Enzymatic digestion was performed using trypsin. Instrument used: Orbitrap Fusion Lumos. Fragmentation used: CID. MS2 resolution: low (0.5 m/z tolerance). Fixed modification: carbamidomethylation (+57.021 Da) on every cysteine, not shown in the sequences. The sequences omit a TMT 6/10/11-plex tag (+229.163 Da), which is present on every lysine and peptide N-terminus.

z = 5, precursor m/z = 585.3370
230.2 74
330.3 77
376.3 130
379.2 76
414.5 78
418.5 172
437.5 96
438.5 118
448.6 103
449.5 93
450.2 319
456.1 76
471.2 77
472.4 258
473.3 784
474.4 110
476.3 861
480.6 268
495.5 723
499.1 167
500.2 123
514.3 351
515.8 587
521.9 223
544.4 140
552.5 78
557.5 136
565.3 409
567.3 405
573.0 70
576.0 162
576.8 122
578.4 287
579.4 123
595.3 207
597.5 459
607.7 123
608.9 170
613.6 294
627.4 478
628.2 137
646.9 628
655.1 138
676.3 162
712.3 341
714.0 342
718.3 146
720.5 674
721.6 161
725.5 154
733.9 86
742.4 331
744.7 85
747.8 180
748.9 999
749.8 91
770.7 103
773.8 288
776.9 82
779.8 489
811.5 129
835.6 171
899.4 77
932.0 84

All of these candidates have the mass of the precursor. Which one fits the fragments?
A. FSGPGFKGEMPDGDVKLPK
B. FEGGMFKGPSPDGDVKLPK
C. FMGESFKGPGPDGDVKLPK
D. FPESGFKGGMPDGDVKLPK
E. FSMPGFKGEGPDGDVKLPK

Answer: E (FSMPGFKGEGPDGDVKLPK). Match counts for b and y ions: 11 for A, 11 for B, 14 for C, 16 for D and 22 for E.

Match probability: 99%
Labelled peaks:
mz,ion
376.3,y1
456.1,y2-NH3
472.4,y4++
473.3,y2
474.4,y2 isotope
476.3,y9+++
495.5,y10+++
521.9,y5++
557.5,y12+++
567.3,a3
595.3,b3
627.4,b7++
714.0,y9++
720.5,b9++
742.4,y10++
744.7,y15+++
748.9,b10++
779.8,b16+++
835.6,y12++
932.0,b14-H2O++